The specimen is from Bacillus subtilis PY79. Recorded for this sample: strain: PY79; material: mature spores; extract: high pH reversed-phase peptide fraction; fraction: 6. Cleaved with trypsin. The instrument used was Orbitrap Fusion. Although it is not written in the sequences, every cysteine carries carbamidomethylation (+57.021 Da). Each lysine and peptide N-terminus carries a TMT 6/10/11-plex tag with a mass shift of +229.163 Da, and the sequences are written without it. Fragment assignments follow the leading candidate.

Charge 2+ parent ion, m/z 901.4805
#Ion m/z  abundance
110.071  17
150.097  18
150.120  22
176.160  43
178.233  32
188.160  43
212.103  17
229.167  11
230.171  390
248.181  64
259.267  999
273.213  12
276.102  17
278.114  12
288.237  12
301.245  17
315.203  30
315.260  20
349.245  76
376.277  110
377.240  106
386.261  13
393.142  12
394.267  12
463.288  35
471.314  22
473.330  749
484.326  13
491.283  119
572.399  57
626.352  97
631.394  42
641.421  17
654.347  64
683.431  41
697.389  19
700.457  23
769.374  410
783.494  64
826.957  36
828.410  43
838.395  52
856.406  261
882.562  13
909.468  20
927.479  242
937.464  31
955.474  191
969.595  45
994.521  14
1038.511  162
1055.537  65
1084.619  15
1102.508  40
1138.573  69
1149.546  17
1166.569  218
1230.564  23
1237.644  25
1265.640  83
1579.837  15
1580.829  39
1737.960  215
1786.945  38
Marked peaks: intact tag at 230.171 | internal M[Oxidation]Q at 276.102 | internal NY at 278.114 | a1 at 349.245 | y1 at 376.277 | b1 at 377.240 | internal NYD at 393.142 | a2 at 463.288 | y2 at 473.330 | b2 at 491.283 | y3 at 572.399 | a3 at 626.352 | b3 at 654.347 | y4-17 at 683.431 | y4 at 700.457 | b4 at 769.374 | y5-64 at 783.494 | a5 at 828.410 | b5-18 at 838.395 | b5 at 856.406 | y6-64 at 882.562 | a6 at 927.479 | b6-18 at 937.464 | b6 at 955.474 | y7-64 at 969.595 | b7-64 at 1038.511 | y8-64 at 1084.619 | b7 at 1102.508 | b8-64 at 1166.569 | b8 at 1230.564 | b9-64 at 1265.640
Proposed sequence: FNYDSVM[Oxidation]QVPK (confidence 99%)
Mods: oxidation on M7; Elemental formula: C76[13C]8H130N16[15N]2O23S; Theoretical neutral mass: 1800.9486 Da; Intensity explained: 65%; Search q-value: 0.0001; Taxon: Bacillus subtilis; Precursor neutral mass: 1800.946 Da